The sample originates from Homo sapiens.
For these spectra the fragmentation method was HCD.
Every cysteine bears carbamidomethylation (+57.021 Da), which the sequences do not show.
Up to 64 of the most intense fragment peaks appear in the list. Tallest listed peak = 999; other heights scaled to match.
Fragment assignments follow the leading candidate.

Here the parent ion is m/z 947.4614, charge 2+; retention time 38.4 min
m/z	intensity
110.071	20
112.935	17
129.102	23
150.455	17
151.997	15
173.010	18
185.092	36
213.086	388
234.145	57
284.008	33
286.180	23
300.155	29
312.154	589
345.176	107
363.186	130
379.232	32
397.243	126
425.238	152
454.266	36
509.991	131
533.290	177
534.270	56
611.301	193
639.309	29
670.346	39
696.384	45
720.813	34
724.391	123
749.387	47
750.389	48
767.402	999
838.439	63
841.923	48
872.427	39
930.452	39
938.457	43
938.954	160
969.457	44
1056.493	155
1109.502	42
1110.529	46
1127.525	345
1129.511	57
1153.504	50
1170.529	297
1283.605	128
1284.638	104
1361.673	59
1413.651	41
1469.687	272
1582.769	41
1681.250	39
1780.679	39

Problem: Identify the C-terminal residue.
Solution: That is lysine (K).

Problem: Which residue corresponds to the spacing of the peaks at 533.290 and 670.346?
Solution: Delta = 137.056; match: histidine (H) (residue mass 137.059).

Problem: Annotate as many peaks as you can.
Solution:
m/z 767.402: y7
m/z 312.154: b3
m/z 213.086: b2
m/z 1127.525: b11
m/z 1170.529: y11
m/z 1469.687: y14
m/z 611.301: b6
m/z 533.290: y5
m/z 938.954: precursor-NH3++
m/z 1056.493: y10
m/z 425.238: b4
m/z 363.186: y3
m/z 1283.605: y12
m/z 397.243: a4
m/z 724.391: b7
m/z 345.176: y3-H2O
m/z 838.439: b8
m/z 234.145: y2
m/z 1153.504: y11-NH3
m/z 749.387: y7-H2O
m/z 969.457: y9
m/z 938.457: precursor-H2O++
m/z 1109.502: b11-H2O
m/z 1582.769: y15
m/z 670.346: y6
m/z 185.092: a2
m/z 300.155: int(LGE)
m/z 129.102: y1-H2O
m/z 110.071: imm. H

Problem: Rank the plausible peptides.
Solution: PDVLGELNSSDPHGIESK
Confidence: firm, 99%
Also possible: none in contention

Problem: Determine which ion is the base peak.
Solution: m/z 767.402 corresponds to y7, i.e. the last 7 residues (PHGIESK), charge 1+.

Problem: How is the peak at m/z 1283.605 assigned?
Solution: m/z 1283.605 is due to y12, that is, the last 12 residues (LNSSDPHGIESK), charge 1+.

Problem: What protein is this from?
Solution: Transcription factor RelB (RELB, Q01201), residues 416 to 433.

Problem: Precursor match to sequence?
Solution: Theoretical m/z 947.4631; mass error -1.8 ppm.